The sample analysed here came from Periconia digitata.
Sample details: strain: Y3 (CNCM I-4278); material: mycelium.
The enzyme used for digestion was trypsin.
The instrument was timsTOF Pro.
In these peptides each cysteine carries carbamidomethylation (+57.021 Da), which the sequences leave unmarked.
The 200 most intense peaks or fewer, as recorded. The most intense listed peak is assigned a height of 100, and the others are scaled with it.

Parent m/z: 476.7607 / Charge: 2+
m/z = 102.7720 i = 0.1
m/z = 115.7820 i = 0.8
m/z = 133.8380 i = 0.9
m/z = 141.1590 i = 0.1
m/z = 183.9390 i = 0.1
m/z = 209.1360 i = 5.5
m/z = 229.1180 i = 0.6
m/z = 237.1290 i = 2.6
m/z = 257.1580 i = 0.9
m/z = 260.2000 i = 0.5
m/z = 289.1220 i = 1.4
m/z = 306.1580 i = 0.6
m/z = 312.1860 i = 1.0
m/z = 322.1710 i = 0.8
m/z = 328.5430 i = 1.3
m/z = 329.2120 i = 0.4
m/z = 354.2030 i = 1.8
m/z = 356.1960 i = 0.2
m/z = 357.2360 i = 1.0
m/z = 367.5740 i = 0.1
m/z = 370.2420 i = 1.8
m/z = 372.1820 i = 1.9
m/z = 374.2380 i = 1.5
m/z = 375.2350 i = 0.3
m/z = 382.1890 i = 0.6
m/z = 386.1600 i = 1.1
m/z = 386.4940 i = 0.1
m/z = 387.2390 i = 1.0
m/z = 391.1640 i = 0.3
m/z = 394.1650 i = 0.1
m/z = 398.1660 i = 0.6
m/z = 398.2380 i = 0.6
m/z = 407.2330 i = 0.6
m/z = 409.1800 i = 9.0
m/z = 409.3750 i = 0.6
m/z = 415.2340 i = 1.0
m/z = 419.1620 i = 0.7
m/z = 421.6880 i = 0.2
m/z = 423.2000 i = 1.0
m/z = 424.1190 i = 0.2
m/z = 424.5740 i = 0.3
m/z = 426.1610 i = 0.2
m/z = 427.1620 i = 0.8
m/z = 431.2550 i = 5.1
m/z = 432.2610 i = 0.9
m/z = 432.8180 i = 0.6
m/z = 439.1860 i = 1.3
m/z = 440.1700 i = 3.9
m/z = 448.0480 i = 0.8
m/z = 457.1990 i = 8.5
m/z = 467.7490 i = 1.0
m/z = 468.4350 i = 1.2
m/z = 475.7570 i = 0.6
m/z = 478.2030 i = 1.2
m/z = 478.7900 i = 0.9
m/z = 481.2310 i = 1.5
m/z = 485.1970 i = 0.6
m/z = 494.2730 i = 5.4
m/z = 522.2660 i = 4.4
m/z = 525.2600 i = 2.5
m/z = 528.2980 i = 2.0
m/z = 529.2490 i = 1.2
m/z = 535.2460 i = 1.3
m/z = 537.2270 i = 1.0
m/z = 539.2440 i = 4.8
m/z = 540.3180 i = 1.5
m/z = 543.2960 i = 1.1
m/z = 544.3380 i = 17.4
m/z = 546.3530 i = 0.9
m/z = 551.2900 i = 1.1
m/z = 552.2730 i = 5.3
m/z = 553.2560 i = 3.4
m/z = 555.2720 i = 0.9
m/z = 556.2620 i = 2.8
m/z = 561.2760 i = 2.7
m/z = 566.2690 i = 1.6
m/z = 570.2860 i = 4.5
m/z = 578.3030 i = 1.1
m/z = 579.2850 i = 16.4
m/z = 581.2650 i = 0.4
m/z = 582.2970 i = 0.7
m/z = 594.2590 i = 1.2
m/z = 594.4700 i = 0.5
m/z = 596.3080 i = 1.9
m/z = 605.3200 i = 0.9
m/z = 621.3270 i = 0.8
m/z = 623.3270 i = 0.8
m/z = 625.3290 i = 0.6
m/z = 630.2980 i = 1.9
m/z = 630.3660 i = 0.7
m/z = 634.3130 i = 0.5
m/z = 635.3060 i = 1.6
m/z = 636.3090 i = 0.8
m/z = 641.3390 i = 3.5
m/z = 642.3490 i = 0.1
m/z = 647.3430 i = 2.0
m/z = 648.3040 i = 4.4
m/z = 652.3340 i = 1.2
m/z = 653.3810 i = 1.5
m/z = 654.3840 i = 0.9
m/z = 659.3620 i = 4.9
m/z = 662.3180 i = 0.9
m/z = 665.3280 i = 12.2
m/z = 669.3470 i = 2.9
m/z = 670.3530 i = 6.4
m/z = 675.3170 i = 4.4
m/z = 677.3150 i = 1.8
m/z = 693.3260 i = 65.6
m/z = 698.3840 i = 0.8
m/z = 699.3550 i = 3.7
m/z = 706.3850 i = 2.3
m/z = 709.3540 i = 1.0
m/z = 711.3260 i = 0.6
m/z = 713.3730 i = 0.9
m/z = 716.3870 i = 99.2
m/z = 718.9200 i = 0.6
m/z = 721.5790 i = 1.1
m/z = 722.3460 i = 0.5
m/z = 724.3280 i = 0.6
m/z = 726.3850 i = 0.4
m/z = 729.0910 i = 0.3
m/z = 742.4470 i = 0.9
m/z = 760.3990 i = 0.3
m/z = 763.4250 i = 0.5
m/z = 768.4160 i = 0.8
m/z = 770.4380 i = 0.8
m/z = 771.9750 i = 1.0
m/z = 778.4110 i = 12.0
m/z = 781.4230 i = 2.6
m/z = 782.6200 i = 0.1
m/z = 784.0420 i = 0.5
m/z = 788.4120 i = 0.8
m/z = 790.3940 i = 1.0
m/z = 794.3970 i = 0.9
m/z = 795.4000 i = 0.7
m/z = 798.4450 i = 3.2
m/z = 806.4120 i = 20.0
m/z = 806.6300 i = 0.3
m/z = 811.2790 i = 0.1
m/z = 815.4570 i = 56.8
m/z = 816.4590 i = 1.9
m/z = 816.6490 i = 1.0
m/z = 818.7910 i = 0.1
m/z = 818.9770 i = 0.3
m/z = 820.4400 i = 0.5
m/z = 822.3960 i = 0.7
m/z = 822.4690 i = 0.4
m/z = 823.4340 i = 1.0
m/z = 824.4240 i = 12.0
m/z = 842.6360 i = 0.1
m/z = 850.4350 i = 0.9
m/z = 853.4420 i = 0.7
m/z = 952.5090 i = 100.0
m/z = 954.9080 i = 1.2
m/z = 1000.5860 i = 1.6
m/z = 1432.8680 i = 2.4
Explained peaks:
y2: 260.2000
y3: 374.2380
y4: 431.2550
y5: 544.3380
y6: 659.3620
y7: 716.3870
y8: 815.4570
b2: 237.1290
b4: 409.1800
b5: 522.2660
b6: 579.2850
b7: 693.3260
b8: 806.4120
y7-H2O: 698.3840
y7-NH3: 699.3550
b4-H2O: 391.1640
b6-H2O: 561.2760
b7-H2O: 675.3170
b8-H2O: 788.4120
a2: 209.1360
a6: 551.2900
a7: 665.3280
a8: 778.4110
precursor-H2O^2: 467.7490
precursor: 952.5090
internal-DL: 229.1180
internal-LGNI: 398.2380
y4 M+1: 432.2610
y8 M+1: 816.4590
Interpretation: HVGDLGNIK
Probability correct: 0.99
Modifications: none; Matched intensity: 73%; Bond coverage: 8 of 8; Source protein: Superoxide dismutase [Cu-Zn] (PDIGIT_LOCUS14028, A0A9W4UUZ0); Position in protein: 81-89; Precursor neutral mass: 951.507 Da; Order taken from the database: none